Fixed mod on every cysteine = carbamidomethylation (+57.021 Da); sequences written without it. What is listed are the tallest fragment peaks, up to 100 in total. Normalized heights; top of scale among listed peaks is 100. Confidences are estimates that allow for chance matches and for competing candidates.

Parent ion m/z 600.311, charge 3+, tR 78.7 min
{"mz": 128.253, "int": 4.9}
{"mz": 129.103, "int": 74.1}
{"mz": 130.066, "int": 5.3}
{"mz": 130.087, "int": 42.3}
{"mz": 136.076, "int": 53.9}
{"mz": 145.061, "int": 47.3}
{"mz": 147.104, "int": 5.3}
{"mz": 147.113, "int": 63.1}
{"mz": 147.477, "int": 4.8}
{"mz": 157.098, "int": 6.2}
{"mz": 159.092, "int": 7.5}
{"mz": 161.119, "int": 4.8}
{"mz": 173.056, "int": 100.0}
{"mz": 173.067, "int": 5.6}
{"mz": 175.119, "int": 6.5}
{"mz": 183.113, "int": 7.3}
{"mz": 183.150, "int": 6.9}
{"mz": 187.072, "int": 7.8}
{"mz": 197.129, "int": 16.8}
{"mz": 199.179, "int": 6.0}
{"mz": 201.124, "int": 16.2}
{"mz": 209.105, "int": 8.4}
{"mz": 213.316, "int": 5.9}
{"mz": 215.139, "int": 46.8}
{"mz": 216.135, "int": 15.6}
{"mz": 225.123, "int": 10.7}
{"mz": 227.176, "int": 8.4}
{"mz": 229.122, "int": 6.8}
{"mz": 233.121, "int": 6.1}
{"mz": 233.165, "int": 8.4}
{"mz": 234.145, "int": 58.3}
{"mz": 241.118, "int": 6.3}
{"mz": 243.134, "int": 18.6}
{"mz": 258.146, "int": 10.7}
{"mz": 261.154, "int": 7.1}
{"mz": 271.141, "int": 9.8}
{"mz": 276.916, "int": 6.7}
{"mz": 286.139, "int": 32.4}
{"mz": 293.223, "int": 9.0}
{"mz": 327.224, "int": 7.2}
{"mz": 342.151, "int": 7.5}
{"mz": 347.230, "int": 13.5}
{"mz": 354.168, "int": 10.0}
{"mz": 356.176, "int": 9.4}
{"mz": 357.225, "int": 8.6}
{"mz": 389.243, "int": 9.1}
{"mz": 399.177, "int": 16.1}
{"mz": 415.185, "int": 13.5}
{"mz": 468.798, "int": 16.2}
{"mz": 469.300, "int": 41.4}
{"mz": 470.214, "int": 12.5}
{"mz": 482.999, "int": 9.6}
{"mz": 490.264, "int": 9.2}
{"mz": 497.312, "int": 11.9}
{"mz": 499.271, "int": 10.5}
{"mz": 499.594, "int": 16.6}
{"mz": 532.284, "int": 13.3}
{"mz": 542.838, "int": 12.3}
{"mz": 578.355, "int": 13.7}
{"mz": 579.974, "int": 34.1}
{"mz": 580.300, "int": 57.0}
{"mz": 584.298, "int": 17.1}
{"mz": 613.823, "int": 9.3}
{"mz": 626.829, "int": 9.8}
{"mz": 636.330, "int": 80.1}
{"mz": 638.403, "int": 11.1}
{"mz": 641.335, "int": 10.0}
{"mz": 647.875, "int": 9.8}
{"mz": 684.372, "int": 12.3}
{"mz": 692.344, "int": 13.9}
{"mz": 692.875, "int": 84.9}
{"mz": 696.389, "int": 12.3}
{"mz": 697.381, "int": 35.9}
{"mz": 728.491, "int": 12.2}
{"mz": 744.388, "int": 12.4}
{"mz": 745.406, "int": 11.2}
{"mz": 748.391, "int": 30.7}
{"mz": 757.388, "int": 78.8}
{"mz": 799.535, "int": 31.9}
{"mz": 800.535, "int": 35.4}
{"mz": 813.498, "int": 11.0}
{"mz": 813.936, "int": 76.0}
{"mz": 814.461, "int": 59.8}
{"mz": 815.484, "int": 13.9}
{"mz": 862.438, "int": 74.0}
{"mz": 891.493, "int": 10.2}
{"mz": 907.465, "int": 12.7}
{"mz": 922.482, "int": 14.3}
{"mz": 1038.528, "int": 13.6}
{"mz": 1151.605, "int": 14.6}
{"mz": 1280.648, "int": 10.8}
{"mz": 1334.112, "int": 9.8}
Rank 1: (carb)-ELELAHRYFSYLSK
Probability: 0.99
Lower-ranked matches: none close
Modifications: carbamylation on the N-terminus; Calculated monoisotopic mass: 1797.9050 Da; Bonds covered: 10 of 13; Organism: Homo sapiens
Interpreted peaks:
  129.103 y1-18
  130.087 y1-17
  136.076 imm(Y)
  145.061 a1
  147.113 y1
  173.056 b1
  183.113 internal LS-18
  201.124 internal LS
  209.105 internal AH
  215.139 internal LE-28
  216.135 y2-18
  225.123 internal LE-18
  234.145 y2
  243.134 internal LE
  258.146 a2
  286.139 b2
  347.230 y3
  415.185 b3
  532.284 y8(2+)
  580.300 y5-17
  636.330 y10(2+)
  692.875 y11(2+)
  744.388 y6
  748.391 y12-18(2+)
  757.388 y12(2+)
  813.936 y13(2+)
  907.465 y7

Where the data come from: The sample originates from Homo sapiens. Protease for the digest: trypsin. Peptide fragmentation: HCD.